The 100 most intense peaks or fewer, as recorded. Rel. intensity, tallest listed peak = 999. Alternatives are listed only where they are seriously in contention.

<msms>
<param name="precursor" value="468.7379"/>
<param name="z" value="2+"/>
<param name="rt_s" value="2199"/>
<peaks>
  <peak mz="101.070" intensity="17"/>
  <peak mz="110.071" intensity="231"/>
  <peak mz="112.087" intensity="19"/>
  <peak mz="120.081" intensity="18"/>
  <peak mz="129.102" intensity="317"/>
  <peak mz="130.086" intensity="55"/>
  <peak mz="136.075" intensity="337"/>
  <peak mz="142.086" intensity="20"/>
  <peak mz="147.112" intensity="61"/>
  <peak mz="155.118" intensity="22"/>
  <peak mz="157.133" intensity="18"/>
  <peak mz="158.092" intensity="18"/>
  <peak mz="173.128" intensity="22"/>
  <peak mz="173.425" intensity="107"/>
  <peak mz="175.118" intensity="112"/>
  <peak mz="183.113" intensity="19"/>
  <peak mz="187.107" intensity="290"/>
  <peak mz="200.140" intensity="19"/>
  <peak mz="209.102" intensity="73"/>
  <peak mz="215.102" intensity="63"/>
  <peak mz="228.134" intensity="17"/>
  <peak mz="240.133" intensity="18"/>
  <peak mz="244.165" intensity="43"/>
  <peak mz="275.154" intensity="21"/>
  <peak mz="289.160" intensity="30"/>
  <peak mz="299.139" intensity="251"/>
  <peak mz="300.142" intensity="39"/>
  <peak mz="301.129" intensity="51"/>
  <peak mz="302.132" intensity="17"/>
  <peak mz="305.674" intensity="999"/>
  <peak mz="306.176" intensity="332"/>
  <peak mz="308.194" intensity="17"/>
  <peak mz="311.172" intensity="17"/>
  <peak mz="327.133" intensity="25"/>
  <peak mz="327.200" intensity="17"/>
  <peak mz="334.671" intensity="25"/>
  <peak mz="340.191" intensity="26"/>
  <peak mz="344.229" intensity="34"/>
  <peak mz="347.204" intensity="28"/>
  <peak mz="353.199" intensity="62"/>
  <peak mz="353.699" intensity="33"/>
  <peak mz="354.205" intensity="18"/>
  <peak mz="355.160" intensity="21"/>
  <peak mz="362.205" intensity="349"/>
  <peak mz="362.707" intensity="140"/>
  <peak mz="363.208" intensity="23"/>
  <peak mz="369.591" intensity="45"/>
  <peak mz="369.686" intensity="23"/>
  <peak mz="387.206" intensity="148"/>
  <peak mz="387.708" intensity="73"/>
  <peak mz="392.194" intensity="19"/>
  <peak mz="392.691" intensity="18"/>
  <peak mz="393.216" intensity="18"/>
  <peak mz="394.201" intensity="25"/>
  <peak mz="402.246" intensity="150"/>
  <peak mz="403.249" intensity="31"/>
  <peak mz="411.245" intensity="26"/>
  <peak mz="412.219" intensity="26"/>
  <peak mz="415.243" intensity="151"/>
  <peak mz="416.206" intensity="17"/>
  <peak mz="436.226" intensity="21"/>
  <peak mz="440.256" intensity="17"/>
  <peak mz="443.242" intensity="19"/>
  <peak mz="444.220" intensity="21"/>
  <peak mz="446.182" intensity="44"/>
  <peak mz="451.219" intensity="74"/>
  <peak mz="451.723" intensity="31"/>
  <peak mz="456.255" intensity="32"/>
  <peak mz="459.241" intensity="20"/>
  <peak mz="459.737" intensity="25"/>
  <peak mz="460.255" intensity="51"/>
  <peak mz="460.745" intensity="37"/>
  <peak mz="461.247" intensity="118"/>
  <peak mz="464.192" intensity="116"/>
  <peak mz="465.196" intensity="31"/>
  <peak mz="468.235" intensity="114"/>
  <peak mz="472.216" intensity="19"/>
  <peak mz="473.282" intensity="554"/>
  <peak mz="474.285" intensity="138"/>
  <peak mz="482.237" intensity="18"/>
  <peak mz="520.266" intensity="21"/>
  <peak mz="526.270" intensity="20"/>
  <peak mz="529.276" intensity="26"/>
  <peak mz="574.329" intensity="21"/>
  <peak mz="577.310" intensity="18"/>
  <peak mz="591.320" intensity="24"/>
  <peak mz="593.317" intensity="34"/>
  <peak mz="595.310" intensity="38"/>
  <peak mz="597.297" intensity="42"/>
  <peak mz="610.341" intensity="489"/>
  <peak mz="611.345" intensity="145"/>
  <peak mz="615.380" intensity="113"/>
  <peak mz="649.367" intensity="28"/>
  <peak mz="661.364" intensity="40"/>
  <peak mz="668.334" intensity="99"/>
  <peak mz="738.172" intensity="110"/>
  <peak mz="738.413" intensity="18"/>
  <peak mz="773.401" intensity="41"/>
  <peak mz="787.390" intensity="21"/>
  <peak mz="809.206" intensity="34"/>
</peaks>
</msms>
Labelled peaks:
175.118 → y1
289.160 → y2
402.246 → y3
473.282 → y4
610.341 → y5
305.674 → y5^2+
773.401 → y6
387.206 → y6^2+
327.133 → b2
464.192 → b3
158.092 → y1-NH3
456.255 → y4-NH3
593.317 → y5-NH3
446.182 → b3-H2O
299.139 → a2
459.737 → prec-H2O^2+
200.140 → internal LN-CO
209.102 → internal HA
228.134 → internal LN
301.129 → internal YH
110.071 → imm. H
112.087 → imm. R-NH3
136.075 → imm. Y
300.142 → a2 M+1
302.132 → internal YH M+1
306.176 → y5^2+ M+1
387.708 → y6^2+ M+1
403.249 → y3 M+1
465.196 → b3 M+1
474.285 → y4 M+1
611.345 → y5 M+1
Candidate: YYHALNR
How sure: almost certain, 99%
Lower-ranked matches: none in contention
Modified residues: none | Formula: C43H61N13O11 | Calculated mass: 935.4613 Da | Share of listed intensity explained: 57% | Bonds covered: 6 of 6 | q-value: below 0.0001 | Observed mass: 935.461 Da | Order not fixed by the main ion series: none

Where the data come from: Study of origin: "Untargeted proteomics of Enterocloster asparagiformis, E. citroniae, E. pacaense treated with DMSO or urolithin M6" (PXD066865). Sample conditions: material: cell lysate; treatment: vehicle (DMSO); time: 4 h. Protein cleavage by trypsin. These spectra were measured on Orbitrap Fusion.